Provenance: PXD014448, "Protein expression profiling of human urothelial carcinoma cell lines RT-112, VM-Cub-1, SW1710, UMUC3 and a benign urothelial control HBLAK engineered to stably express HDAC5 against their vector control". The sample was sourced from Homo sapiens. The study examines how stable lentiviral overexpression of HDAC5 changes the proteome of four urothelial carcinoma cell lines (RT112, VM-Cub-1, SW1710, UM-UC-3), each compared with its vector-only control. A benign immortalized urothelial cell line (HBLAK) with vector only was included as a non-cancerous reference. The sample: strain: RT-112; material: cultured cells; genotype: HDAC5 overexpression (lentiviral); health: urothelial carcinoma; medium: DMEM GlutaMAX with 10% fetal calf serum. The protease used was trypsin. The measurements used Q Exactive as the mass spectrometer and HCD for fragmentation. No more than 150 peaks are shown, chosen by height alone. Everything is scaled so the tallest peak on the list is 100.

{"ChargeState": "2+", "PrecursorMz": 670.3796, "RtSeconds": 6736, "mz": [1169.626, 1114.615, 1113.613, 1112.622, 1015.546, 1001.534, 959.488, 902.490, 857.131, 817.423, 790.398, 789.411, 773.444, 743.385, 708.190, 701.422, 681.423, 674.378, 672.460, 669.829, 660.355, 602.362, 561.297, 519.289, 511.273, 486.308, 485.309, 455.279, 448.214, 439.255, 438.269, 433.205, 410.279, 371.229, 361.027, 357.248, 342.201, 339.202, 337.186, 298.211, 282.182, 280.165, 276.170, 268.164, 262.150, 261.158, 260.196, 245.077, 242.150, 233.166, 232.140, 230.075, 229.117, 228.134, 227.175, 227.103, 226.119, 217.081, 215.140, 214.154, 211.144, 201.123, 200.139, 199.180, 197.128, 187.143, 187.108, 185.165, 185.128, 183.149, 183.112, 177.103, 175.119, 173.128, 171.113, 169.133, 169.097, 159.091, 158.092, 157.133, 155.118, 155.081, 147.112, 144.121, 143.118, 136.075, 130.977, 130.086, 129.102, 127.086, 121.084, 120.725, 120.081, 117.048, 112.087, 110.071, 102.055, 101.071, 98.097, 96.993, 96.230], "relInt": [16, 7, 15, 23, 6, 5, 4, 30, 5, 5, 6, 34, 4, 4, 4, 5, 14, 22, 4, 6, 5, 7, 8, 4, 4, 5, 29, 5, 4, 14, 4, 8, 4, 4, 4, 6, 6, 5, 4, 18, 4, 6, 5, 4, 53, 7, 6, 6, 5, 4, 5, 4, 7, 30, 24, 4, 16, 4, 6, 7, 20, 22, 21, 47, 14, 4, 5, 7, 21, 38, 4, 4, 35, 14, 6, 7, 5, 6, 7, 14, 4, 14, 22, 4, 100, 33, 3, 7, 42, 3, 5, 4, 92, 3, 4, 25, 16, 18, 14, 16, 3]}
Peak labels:
175.119	y1 +R
262.150	y2 +S
448.214	y4 +AD
561.297	y5 +L
674.378	y6 +I
789.411	y7 +D
902.490	y8 +L
1112.622	y10 +PL
171.113	b1 +[+57.0215]-L
228.134	b2 +G
438.269	b4 +PL
158.092	y1-NH3
143.118	a1
200.139	a2
268.164	internal GPL
298.211	internal ILA
342.201	internal LLD
439.255	internal PLLD
112.087	imm(R-NH3)
144.121	a1 iso1
First choice: [+57.0215]-LGPLLDILADSR
Est. probability: 85%
Other candidates: other (prob. 15%)
Molecular formula: C59H102N16O19 | Intensity explained: 33% | Protein match: Mannosyl-oligosaccharide glucosidase (MOGS, Q13724) | Species: Homo sapiens | Neutral mass: 1338.745 Da | Residues the ladder does not order: P3-L4, A9-D10